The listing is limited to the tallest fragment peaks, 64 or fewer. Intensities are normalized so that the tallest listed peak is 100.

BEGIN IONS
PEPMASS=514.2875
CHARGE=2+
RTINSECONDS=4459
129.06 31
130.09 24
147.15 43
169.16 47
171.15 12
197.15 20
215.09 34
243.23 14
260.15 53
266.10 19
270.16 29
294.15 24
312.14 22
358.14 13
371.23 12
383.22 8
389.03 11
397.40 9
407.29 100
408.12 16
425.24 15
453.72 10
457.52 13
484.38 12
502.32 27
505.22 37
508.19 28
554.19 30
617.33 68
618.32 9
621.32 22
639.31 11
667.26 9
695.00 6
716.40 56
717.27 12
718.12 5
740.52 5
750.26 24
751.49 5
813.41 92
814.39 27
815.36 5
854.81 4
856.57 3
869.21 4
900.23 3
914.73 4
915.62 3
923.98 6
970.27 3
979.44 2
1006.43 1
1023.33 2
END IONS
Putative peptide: [+42.0106]-ATPVDLELK
Assignment confidence: 99%
Alternative assignments: nothing close
Calculated monoisotopic mass: 1026.5597 Da
Intensity explained: 70%
Protein: Prefoldin subunit 1 (pfdn1.L, A0A1L8GXE1)
Organism: Xenopus laevis
Order not shown by the fragments: A1-T2
Marked peaks: {"y1-H2O": 129.06, "y1": 147.15, "b2-H2O": 197.15, "b2": 215.09, "y2": 260.15, "b3-H2O": 294.15, "b3": 312.14, "y3-H2O": 371.23, "a4": 383.22, "y7^2": 407.29, "y4-H2O": 484.38, "y4": 502.32, "p-H2O^2": 505.22, "b5-H2O": 508.19, "y5": 617.33, "y5 iso1": 618.32, "b6-H2O": 621.32, "b6": 639.31, "y6": 716.40, "y6 iso1": 717.27, "b7-H2O": 750.26, "y7": 813.41, "y7 iso1": 814.39}

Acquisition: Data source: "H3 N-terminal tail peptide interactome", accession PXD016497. The sample comes from Xenopus laevis. Experimental condition: material: egg extract; extract: biotinylated H3.3 N-terminal tail peptide pull-down, streptavidin beads. For digestion, trypsin was used. Mass spectrometer Orbitrap Fusion, fragmentation HCD. The fragment scans are low resolution (about ±0.5 m/z).